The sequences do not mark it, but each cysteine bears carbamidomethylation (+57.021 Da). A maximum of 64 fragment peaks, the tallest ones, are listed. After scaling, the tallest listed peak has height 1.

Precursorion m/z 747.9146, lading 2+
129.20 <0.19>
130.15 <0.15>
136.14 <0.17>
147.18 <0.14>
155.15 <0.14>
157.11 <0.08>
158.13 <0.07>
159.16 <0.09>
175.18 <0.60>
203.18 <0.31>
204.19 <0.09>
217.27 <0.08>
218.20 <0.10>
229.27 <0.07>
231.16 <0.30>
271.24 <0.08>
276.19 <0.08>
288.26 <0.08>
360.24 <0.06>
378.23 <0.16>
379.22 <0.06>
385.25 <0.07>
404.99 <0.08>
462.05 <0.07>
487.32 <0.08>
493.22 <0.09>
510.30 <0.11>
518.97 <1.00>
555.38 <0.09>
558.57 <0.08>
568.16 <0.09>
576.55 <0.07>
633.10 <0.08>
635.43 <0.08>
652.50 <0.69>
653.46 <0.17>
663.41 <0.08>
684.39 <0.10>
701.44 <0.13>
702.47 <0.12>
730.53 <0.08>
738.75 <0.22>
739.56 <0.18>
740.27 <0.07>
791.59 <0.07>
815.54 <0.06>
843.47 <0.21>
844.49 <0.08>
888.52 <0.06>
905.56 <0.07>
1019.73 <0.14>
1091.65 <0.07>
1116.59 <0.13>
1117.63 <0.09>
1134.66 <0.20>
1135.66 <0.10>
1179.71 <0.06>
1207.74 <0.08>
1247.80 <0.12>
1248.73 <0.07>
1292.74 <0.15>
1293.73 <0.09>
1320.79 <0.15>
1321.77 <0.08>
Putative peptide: VMIDNNRPPAVLR
Estimated probability: 99%
Formula: C64H111N21O18S; Monoisotopic mass: 1493.8137 Da; Precursor mass error: +0.7 ppm; Backbone bonds with an ion: 8 of 12; Protein's organism: Escherichia coli; Residues whose order the peaks leave open: V1-M2, P9-V11
Identified fragments: y1-H2O 157.11 | y1 175.18 | a2 203.18 | b2 231.16 | y2-NH3 271.24 | y2 288.26 | y7++ 404.99 | y9++ 518.97 | y5 555.38 | y10++ 576.55 | y11++ 633.10 | y6-NH3 635.43 | y6 652.50 | y6 13C 653.46 | y7-NH3 791.59 | a7 815.54 | b7 843.47 | b7 13C 844.49 | y8-NH3 905.56 | b10-NH3 1091.65 | y10-NH3 1134.66 | y10-NH3 13C 1135.66 | a11 1179.71 | b11 1207.74 | y11-NH3 1247.80 | y11-NH3 13C 1248.73 | a12 1292.74 | b12 1320.79 | b12 13C 1321.77

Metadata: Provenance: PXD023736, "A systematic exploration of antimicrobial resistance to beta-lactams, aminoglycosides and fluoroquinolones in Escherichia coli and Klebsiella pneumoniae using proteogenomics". Sample source (organism): Escherichia coli. Recorded for this sample: material: cell pellet; medium: Mueller-Hinton II broth; time: overnight culture. Enzyme: trypsin. Fragment spectra were generated by HCD and measured on Orbitrap Fusion Lumos. Fragment m/z values are accurate only to about 0.5.